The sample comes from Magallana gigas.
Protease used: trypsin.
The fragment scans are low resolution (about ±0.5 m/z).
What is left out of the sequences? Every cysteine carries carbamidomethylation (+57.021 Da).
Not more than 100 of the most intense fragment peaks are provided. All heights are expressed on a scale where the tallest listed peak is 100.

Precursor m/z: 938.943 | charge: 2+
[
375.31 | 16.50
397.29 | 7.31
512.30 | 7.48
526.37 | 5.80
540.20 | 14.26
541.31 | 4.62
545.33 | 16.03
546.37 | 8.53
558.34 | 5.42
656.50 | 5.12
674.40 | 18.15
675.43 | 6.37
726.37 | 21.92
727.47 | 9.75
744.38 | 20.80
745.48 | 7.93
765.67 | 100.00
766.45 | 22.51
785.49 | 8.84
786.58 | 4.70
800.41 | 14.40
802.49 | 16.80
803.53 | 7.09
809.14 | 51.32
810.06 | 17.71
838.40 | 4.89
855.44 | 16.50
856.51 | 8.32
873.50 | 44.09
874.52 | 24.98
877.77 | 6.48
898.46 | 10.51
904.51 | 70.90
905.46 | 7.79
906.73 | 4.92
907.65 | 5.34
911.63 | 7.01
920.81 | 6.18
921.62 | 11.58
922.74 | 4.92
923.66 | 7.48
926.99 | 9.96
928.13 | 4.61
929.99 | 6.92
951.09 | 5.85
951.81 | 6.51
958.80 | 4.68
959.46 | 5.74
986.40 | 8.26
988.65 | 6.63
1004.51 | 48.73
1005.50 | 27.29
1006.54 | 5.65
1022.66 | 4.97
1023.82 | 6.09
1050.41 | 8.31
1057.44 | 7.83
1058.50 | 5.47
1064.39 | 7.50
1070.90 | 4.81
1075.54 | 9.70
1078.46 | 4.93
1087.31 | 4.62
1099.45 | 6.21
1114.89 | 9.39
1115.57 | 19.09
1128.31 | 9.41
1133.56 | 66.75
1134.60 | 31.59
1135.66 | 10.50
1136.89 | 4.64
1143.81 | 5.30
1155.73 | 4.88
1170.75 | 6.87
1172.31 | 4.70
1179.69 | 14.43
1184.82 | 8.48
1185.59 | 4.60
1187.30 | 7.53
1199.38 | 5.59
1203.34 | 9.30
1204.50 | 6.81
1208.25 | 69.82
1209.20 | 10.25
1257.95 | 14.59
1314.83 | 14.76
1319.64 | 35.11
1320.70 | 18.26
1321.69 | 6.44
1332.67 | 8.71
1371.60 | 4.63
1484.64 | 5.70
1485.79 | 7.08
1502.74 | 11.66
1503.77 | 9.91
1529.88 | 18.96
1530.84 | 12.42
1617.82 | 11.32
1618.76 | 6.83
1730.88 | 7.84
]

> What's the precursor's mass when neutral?
(m/z − 1.00728) × 2 = 1875.871 Da.

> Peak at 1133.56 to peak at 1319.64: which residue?
A residue mass of 186.08, that of tryptophan (W), matches the observed gap of 186.08.

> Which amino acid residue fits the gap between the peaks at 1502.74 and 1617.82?
The two peaks differ by 115.08; this matches aspartate (D), residue mass 115.03.

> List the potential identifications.
EMSPLWEMAQEGIDIK
Probability: 99%
Could also be: none

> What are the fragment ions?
{"y3 +DIK": 375.31, "y5 +GI": 545.33, "y6 +E": 674.40, "y7 +Q": 802.49, "y8 +A": 873.50, "y9 +M": 1004.51, "y10 +E": 1133.56, "y11 +W": 1319.64, "y13 +PL": 1529.88, "y13^2+": 765.67, "y14^2+ +S": 809.14, "b5": 558.34, "b6 +W": 744.38, "b9 +EMA": 1075.54, "b11 +QE": 1332.67, "b13 +GI": 1502.74, "b14 +D": 1617.82, "y7-17": 785.49, "y10-18": 1115.57, "b5-18": 540.20, "b6-18": 726.37, "b8-18": 986.40, "b9-18": 1057.44, "b12-18": 1371.60, "b13-18": 1484.64, "b13-17": 1485.79, "b7-18 or y8-18": 855.44, "prec-18^2+": 929.99, "y6 isotope": 675.43, "b6-18 isotope": 727.47, "b6 isotope": 745.48, "y7-17 isotope": 786.58, "y7 isotope": 803.53, "y8 isotope": 874.52, "y9 isotope": 1005.50, "b9-18 isotope": 1058.50, "y10 isotope": 1134.60, "y11 isotope": 1320.70, "b13 isotope": 1503.77, "y13 isotope": 1530.84, "b14 isotope": 1618.76}

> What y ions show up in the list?
y3, y5, y6, y7, y8, y9, y10, y11, y13 and y14.

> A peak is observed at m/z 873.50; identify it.
The m/z 873.50 peak is y8, meaning the last 8 residues (AQEGIDIK), charge 1+.